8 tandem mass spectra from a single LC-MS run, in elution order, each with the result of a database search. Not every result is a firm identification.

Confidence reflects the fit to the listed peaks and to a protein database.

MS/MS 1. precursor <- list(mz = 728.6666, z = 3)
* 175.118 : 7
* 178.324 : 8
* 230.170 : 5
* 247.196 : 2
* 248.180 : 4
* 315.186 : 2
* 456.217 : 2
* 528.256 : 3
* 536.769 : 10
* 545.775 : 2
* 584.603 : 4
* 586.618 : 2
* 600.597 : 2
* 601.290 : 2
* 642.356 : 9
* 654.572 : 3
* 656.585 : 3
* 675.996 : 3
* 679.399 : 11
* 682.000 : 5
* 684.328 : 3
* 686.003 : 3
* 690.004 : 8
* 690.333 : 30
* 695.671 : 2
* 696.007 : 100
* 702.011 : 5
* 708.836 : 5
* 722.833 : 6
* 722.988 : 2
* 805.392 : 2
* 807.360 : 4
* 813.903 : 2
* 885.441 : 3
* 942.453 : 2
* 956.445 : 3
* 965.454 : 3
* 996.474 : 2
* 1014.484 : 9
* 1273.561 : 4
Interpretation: [+229.1629]-SRS[+79.9663]RDSGDENEPIQER
Posterior probability: 65%
Competing matches: [+229.1629]-S[+79.9663]RSRDSGDENEPIQER - 25%
These differ only in where the modification sits.
Annotated peaks (top candidate):
* 175.118 : 7 y1
* 178.324 : 8 unassigned
* 230.170 : 5 cleaved tag
* 247.196 : 2 unassigned
* 248.180 : 4 unassigned
* 315.186 : 2 unassigned
* 456.217 : 2 b5++
* 528.256 : 3 unassigned
* 536.769 : 10 b8-H3PO4++
* 545.775 : 2 unassigned
* 584.603 : 4 unassigned
* 586.618 : 2 unassigned
* 600.597 : 2 unassigned
* 601.290 : 2 b9-H3PO4++
* 642.356 : 9 y5
* 654.572 : 3 unassigned
* 656.585 : 3 unassigned
* 675.996 : 3 unassigned
* 679.399 : 11 unassigned
* 682.000 : 5 unassigned
* 684.328 : 3 unassigned
* 686.003 : 3 unassigned
* 690.004 : 8 unassigned
* 690.333 : 30 unassigned
* 695.671 : 2 unassigned
* 696.007 : 100 parent-H3PO4+++
* 702.011 : 5 unassigned
* 708.836 : 5 unassigned
* 722.833 : 6 b11-H3PO4++
* 722.988 : 2 parent-NH3+++
* 805.392 : 2 unassigned
* 807.360 : 4 y14-H3PO4++
* 813.903 : 2 unassigned
* 885.441 : 3 y7
* 942.453 : 2 unassigned
* 956.445 : 3 b15-H3PO4++
* 965.454 : 3 unassigned
* 996.474 : 2 y8-H2O
* 1014.484 : 9 y8
* 1273.561 : 4 y11

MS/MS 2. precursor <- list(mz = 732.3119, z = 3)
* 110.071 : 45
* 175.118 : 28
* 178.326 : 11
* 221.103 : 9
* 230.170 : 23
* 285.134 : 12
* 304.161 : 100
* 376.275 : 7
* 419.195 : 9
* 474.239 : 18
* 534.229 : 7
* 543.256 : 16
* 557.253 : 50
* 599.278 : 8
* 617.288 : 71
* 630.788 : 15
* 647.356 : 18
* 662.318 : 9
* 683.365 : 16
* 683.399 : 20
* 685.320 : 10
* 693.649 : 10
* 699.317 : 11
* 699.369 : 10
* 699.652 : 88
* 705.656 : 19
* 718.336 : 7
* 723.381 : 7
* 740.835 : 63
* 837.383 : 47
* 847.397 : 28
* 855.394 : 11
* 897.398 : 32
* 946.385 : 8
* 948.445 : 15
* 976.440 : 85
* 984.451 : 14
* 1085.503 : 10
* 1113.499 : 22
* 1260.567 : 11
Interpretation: [+229.1629]-EDSTANEHFHT[+79.9663]PTDER
Posterior probability: 99%
Competing matches: none
Elemental formula: C85[13C]4H133N25[15N]O37P
Theoretical neutral mass: 2193.9167 Da
Precursor mass error: -1.3 ppm
Backbone bonds with an ion: 10 of 15
Stretches of unproven order: E1-D2, S3-T4, A5-N6, P12-D14
Annotated peaks:
* 110.071 : 45 imm(H)
* 175.118 : 28 y1
* 178.326 : 11 unassigned
* 221.103 : 9 unassigned
* 230.170 : 23 cleaved tag
* 285.134 : 12 int HF
* 304.161 : 100 y2
* 376.275 : 7 unassigned
* 419.195 : 9 unassigned
* 474.239 : 18 b2
* 534.229 : 7 unassigned
* 543.256 : 16 b3-H2O
* 557.253 : 50 b8++
* 599.278 : 8 y5-H2O
* 617.288 : 71 y5
* 630.788 : 15 b9++
* 647.356 : 18 unassigned
* 662.318 : 9 b4
* 683.365 : 16 unassigned
* 683.399 : 20 unassigned
* 685.320 : 10 unassigned
* 693.649 : 10 unassigned
* 699.317 : 11 b10++
* 699.369 : 10 unassigned
* 699.652 : 88 parent-H3PO4+++
* 705.656 : 19 unassigned
* 718.336 : 7 unassigned
* 723.381 : 7 unassigned
* 740.835 : 63 b11-H3PO4++
* 837.383 : 47 y7-H3PO4
* 847.397 : 28 b6
* 855.394 : 11 unassigned
* 897.398 : 32 b14-H3PO4++
* 946.385 : 8 b14++
* 948.445 : 15 a7
* 976.440 : 85 b7
* 984.451 : 14 y8-H3PO4
* 1085.503 : 10 a8
* 1113.499 : 22 b8
* 1260.567 : 11 b9

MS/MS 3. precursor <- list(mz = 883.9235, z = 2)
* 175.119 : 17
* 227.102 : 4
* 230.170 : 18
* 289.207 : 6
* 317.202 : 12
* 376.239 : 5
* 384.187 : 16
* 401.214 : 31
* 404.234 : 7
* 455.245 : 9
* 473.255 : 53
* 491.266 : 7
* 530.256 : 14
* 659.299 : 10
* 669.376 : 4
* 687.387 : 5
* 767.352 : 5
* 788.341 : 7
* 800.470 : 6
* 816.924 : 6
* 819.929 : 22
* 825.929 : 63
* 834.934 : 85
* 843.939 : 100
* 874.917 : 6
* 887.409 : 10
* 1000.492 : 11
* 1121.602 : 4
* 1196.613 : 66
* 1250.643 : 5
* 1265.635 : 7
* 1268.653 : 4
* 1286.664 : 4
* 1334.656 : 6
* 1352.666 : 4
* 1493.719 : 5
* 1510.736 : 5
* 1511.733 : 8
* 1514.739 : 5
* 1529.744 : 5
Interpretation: [+229.1629]-SSS[+79.9663]PVLVEEEPER
Posterior probability: 99%
Competing matches: none
Elemental formula: C69[13C]4H121N17[15N]O30P
Theoretical neutral mass: 1765.8338 Da
Precursor mass error: -0.8 ppm
Backbone bonds with an ion: 10 of 12
Stretches of unproven order: P4-V5, P11-E12
Annotated peaks:
* 175.119 : 17 y1
* 227.102 : 4 int EP
* 230.170 : 18 cleaved tag
* 289.207 : 6 a1
* 317.202 : 12 b1
* 376.239 : 5 a2
* 384.187 : 16 y3-NH3
* 401.214 : 31 y3
* 404.234 : 7 b2
* 455.245 : 9 unassigned
* 473.255 : 53 b3-H3PO4
* 491.266 : 7 unassigned
* 530.256 : 14 y4
* 659.299 : 10 y5
* 669.376 : 4 b5-H3PO4
* 687.387 : 5 unassigned
* 767.352 : 5 b5
* 788.341 : 7 y6
* 800.470 : 6 unassigned
* 816.924 : 6 unassigned
* 819.929 : 22 unassigned
* 825.929 : 63 unassigned
* 834.934 : 85 parent-H3PO4++
* 843.939 : 100 unassigned
* 874.917 : 6 parent-H2O++
* 887.409 : 10 y7
* 1000.492 : 11 y8
* 1121.602 : 4 unassigned
* 1196.613 : 66 y10
* 1250.643 : 5 unassigned
* 1265.635 : 7 y11-H3PO4
* 1268.653 : 4 b10-H3PO4
* 1286.664 : 4 unassigned
* 1334.656 : 6 unassigned
* 1352.666 : 4 y12-H3PO4
* 1493.719 : 5 unassigned
* 1510.736 : 5 unassigned
* 1511.733 : 8 unassigned
* 1514.739 : 5 unassigned
* 1529.744 : 5 unassigned

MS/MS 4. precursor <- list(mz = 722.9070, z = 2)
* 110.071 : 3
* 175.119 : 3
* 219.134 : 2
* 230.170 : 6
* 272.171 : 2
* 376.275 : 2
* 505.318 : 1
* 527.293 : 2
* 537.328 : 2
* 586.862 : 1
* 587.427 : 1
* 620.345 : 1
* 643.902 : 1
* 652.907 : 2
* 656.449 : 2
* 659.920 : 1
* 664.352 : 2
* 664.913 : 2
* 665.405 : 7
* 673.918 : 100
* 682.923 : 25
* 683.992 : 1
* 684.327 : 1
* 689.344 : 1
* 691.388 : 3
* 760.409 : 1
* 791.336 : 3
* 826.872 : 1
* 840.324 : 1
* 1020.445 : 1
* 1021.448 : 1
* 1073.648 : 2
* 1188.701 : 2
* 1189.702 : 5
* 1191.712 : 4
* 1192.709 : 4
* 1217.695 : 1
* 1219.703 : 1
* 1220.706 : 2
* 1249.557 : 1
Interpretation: [+229.1629]-K[+229.1629]S[+79.9663]GFVNVR
Posterior probability: 98%
Competing matches: none
Elemental formula: C56[13C]8H108N15[15N]2O18P
Theoretical neutral mass: 1443.8005 Da
Precursor mass error: -0.7 ppm
Backbone bonds with an ion: 3 of 7
Stretches of unproven order: G3-V7
Annotated peaks:
* 110.071 : 3 unassigned
* 175.119 : 3 y1
* 219.134 : 2 unassigned
* 230.170 : 6 cleaved tag
* 272.171 : 2 unassigned
* 376.275 : 2 unassigned
* 505.318 : 1 unassigned
* 527.293 : 2 unassigned
* 537.328 : 2 b6-H3PO4++
* 586.862 : 1 b7-H3PO4++
* 587.427 : 1 b1
* 620.345 : 1 unassigned
* 643.902 : 1 unassigned
* 652.907 : 2 unassigned
* 656.449 : 2 b2-H3PO4
* 659.920 : 1 unassigned
* 664.352 : 2 unassigned
* 664.913 : 2 unassigned
* 665.405 : 7 unassigned
* 673.918 : 100 parent-H3PO4++
* 682.923 : 25 unassigned
* 683.992 : 1 unassigned
* 684.327 : 1 unassigned
* 689.344 : 1 unassigned
* 691.388 : 3 y6
* 760.409 : 1 y7-H3PO4
* 791.336 : 3 unassigned
* 826.872 : 1 unassigned
* 840.324 : 1 unassigned
* 1020.445 : 1 unassigned
* 1021.448 : 1 unassigned
* 1073.648 : 2 b6-H3PO4
* 1188.701 : 2 unassigned
* 1189.702 : 5 unassigned
* 1191.712 : 4 unassigned
* 1192.709 : 4 unassigned
* 1217.695 : 1 unassigned
* 1219.703 : 1 unassigned
* 1220.706 : 2 unassigned
* 1249.557 : 1 unassigned

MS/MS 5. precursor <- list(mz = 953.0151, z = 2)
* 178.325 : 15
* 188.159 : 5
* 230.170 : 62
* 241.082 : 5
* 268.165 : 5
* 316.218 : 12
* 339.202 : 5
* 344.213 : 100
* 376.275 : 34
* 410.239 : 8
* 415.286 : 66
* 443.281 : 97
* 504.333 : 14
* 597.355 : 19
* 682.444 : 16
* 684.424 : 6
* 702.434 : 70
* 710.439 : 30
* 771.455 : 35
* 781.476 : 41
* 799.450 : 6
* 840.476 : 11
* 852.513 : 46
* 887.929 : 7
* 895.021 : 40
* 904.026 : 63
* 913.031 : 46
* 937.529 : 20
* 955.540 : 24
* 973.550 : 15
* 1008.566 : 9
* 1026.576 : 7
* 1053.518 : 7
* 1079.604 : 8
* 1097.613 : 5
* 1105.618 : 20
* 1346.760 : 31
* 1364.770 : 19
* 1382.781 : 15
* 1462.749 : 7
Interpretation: [+229.1629]-NVPGLAAPSS[+79.9663]PTQK[+229.1629]
Posterior probability: 95%
Competing matches: none
Elemental formula: C75[13C]8H140N19[15N]2O27P
Theoretical neutral mass: 1904.0174 Da
Precursor mass error: -0.9 ppm
Backbone bonds with an ion: 9 of 13
Stretches of unproven order: P3-G4, P8-S10, P11-T12
Annotated peaks:
* 178.325 : 15 unassigned
* 188.159 : 5 unassigned
* 230.170 : 62 cleaved tag
* 241.082 : 5 unassigned
* 268.165 : 5 int PGL
* 316.218 : 12 a1
* 339.202 : 5 int PGLA
* 344.213 : 100 b1
* 376.275 : 34 y1
* 410.239 : 8 int PGLAA
* 415.286 : 66 a2
* 443.281 : 97 b2
* 504.333 : 14 y2
* 597.355 : 19 b4
* 682.444 : 16 a5
* 684.424 : 6 y4-H2O
* 702.434 : 70 y4
* 710.439 : 30 b5
* 771.455 : 35 y5-H3PO4
* 781.476 : 41 b6
* 799.450 : 6 unassigned
* 840.476 : 11 unassigned
* 852.513 : 46 b7
* 887.929 : 7 unassigned
* 895.021 : 40 unassigned
* 904.026 : 63 parent-H3PO4++
* 913.031 : 46 unassigned
* 937.529 : 20 unassigned
* 955.540 : 24 y7-H3PO4
* 973.550 : 15 unassigned
* 1008.566 : 9 unassigned
* 1026.576 : 7 y8-H3PO4
* 1053.518 : 7 y7
* 1079.604 : 8 unassigned
* 1097.613 : 5 y9-H3PO4
* 1105.618 : 20 b10-H3PO4
* 1346.760 : 31 unassigned
* 1364.770 : 19 y12-H3PO4
* 1382.781 : 15 unassigned
* 1462.749 : 7 y12

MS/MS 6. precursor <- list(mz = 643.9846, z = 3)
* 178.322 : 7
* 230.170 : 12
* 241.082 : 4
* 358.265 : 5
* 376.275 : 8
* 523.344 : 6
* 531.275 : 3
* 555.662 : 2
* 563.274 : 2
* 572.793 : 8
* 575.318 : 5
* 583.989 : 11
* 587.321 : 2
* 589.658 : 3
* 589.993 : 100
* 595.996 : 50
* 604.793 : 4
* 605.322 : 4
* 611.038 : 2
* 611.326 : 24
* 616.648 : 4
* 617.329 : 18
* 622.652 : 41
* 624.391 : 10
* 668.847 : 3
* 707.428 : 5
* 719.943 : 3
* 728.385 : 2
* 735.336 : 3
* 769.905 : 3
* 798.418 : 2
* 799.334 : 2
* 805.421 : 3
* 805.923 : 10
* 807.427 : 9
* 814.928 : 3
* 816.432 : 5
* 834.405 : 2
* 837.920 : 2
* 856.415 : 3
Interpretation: [+229.1629]-M[+15.9949]VC[+45.9877]SSVART[+79.9663]TFK[+229.1629]
Posterior probability: 95%
Competing matches: none
Elemental formula: C73[13C]8H139N18[15N]2O25PS3
Theoretical neutral mass: 1928.9329 Da
Precursor mass error: -0.5 ppm
Backbone bonds with an ion: 5 of 11
Stretches of unproven order: M1-S5, V6-R8
Annotated peaks:
* 178.322 : 7 unassigned
* 230.170 : 12 cleaved tag
* 241.082 : 4 unassigned
* 358.265 : 5 y1-H2O
* 376.275 : 8 y1
* 523.344 : 6 y2
* 531.275 : 3 unassigned
* 555.662 : 2 unassigned
* 563.274 : 2 b8++
* 572.793 : 8 unassigned
* 575.318 : 5 unassigned
* 583.989 : 11 unassigned
* 587.321 : 2 unassigned
* 589.658 : 3 unassigned
* 589.993 : 100 unassigned
* 595.996 : 50 unassigned
* 604.793 : 4 b9-H3PO4++
* 605.322 : 4 unassigned
* 611.038 : 2 unassigned
* 611.326 : 24 parent-H3PO4+++
* 616.648 : 4 unassigned
* 617.329 : 18 unassigned
* 622.652 : 41 parent-CH4SO+++
* 624.391 : 10 y3
* 668.847 : 3 unassigned
* 707.428 : 5 y4-H3PO4
* 719.943 : 3 unassigned
* 728.385 : 2 y11-H3PO4++
* 735.336 : 3 b5-CH4SO
* 769.905 : 3 unassigned
* 798.418 : 2 unassigned
* 799.334 : 2 b5
* 805.421 : 3 unassigned
* 805.923 : 10 unassigned
* 807.427 : 9 unassigned
* 814.928 : 3 unassigned
* 816.432 : 5 unassigned
* 834.405 : 2 b6-CH4SO
* 837.920 : 2 unassigned
* 856.415 : 3 unassigned

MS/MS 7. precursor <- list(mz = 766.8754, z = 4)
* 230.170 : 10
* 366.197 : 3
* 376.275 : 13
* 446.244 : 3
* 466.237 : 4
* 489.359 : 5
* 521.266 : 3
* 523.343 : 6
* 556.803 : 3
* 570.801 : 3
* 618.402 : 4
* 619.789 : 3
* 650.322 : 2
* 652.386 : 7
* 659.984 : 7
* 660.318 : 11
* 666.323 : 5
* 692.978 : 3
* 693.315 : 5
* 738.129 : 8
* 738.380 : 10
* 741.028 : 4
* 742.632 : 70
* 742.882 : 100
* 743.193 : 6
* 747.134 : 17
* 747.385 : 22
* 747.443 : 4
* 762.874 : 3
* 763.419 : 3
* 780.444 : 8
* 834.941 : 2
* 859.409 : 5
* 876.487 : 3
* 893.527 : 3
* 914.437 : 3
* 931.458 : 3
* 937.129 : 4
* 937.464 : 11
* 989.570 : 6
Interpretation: [+229.1629]-SEERAEVAES[+79.9663]K[+229.1629]C[+45.9877]GDLEEELK[+229.1629]
Posterior probability: 90%
Competing matches: none
Elemental formula: C116[13C]12H214N28[15N]3O48PS2
Theoretical neutral mass: 3063.4750 Da
Precursor mass error: -0.8 ppm
Backbone bonds with an ion: 9 of 19
Stretches of unproven order: S1-E2, E3-R4, A5-E6, V7-D14
Annotated peaks:
* 230.170 : 10 cleaved tag
* 366.197 : 3 b4++
* 376.275 : 13 y1
* 446.244 : 3 b2
* 466.237 : 4 b6++
* 489.359 : 5 y2
* 521.266 : 3 unassigned
* 523.343 : 6 unassigned
* 556.803 : 3 unassigned
* 570.801 : 3 unassigned
* 618.402 : 4 y3
* 619.789 : 3 unassigned
* 650.322 : 2 b10-H3PO4++
* 652.386 : 7 unassigned
* 659.984 : 7 unassigned
* 660.318 : 11 unassigned
* 666.323 : 5 unassigned
* 692.978 : 3 unassigned
* 693.315 : 5 unassigned
* 738.129 : 8 unassigned
* 738.380 : 10 unassigned
* 741.028 : 4 unassigned
* 742.632 : 70 unassigned
* 742.882 : 100 unassigned
* 743.193 : 6 unassigned
* 747.134 : 17 unassigned
* 747.385 : 22 unassigned
* 747.443 : 4 y4
* 762.874 : 3 unassigned
* 763.419 : 3 unassigned
* 780.444 : 8 unassigned
* 834.941 : 2 unassigned
* 859.409 : 5 unassigned
* 876.487 : 3 y5
* 893.527 : 3 unassigned
* 914.437 : 3 b6-NH3
* 931.458 : 3 b6
* 937.129 : 4 unassigned
* 937.464 : 11 unassigned
* 989.570 : 6 y6

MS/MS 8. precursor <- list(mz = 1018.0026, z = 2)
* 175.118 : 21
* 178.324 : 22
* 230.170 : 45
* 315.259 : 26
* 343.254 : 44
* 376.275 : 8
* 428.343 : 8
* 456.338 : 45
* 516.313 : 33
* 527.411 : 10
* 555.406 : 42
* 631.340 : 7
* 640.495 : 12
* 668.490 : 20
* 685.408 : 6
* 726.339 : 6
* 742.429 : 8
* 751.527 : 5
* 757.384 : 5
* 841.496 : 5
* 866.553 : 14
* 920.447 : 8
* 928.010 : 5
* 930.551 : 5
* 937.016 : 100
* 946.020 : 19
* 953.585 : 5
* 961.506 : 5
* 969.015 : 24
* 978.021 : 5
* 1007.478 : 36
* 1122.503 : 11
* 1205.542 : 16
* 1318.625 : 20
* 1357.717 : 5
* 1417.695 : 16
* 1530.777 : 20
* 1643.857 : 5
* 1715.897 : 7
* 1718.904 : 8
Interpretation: [+229.1629]-IIVIM[+15.9949]DSYGS[+79.9663]DLVER
Posterior probability: 95%
Competing matches: none
Elemental formula: C83[13C]4H145N19[15N]O31PS
Theoretical neutral mass: 2033.9948 Da
Precursor mass error: -2.0 ppm
Backbone bonds with an ion: 8 of 14
Stretches of unproven order: M5-D6, S7-S10, L12-E14
Annotated peaks:
* 175.118 : 21 y1
* 178.324 : 22 unassigned
* 230.170 : 45 cleaved tag
* 315.259 : 26 a1
* 343.254 : 44 b1
* 376.275 : 8 unassigned
* 428.343 : 8 a2
* 456.338 : 45 b2
* 516.313 : 33 y4
* 527.411 : 10 a3
* 555.406 : 42 b3
* 631.340 : 7 y5
* 640.495 : 12 a4
* 668.490 : 20 b4
* 685.408 : 6 unassigned
* 726.339 : 6 unassigned
* 742.429 : 8 unassigned
* 751.527 : 5 b5-CH4SO
* 757.384 : 5 y7-H3PO4
* 841.496 : 5 unassigned
* 866.553 : 14 b6-CH4SO
* 920.447 : 8 y8-H3PO4
* 928.010 : 5 unassigned
* 930.551 : 5 b6
* 937.016 : 100 unassigned
* 946.020 : 19 unassigned
* 953.585 : 5 b7-CH4SO
* 961.506 : 5 unassigned
* 969.015 : 24 parent-H3PO4++
* 978.021 : 5 unassigned
* 1007.478 : 36 y9-H3PO4
* 1122.503 : 11 y10-H3PO4
* 1205.542 : 16 unassigned
* 1318.625 : 20 unassigned
* 1357.717 : 5 unassigned
* 1417.695 : 16 unassigned
* 1530.777 : 20 unassigned
* 1643.857 : 5 unassigned
* 1715.897 : 7 unassigned
* 1718.904 : 8 unassigned

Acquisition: Species: Mus musculus. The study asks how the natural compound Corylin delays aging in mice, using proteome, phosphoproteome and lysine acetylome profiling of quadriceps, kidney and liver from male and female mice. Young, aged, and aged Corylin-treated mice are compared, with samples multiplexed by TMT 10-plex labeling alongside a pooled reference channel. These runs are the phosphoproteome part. Sample conditions: strain: C57BL/6J; material: quadriceps muscle; extract: TiO2 phosphopeptide enrichment (acetyl-lysine flow-through); sex: female; mixed groups: young, aged, aged + Corylin, pooled reference. Peptides were produced with trypsin as the protease. MS used: Orbitrap Fusion Lumos.